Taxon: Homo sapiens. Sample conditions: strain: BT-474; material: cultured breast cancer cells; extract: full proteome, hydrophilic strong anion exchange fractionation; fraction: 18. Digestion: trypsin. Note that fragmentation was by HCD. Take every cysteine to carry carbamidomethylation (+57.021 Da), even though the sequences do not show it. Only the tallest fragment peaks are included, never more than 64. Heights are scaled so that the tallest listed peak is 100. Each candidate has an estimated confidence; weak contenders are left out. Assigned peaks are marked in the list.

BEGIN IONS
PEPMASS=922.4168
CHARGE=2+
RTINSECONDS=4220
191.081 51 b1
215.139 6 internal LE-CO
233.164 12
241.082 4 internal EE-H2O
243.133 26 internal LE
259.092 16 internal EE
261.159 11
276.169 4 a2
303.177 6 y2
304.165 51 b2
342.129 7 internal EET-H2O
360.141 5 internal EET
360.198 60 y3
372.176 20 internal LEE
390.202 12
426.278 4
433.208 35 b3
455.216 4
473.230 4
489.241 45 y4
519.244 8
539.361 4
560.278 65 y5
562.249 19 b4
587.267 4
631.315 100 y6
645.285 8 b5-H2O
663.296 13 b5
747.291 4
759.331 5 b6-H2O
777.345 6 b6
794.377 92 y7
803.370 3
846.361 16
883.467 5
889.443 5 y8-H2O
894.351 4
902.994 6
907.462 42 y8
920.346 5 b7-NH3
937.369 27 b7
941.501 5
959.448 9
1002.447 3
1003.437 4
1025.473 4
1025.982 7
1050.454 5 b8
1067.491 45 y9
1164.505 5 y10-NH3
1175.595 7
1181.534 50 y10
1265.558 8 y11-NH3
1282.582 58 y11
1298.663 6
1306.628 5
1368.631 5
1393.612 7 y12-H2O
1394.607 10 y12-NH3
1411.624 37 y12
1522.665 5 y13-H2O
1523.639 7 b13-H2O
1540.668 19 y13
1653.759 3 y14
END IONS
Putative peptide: [+43.0058]-FLEETNCLYAAEGQR
Estimated confidence: almost certain, 99%
Modifications: carbamylation on the N-terminus
Formula: C78H118N22O28S
Monoisotopic mass: 1842.8207 Da
Stretches of unproven order: Q14-R15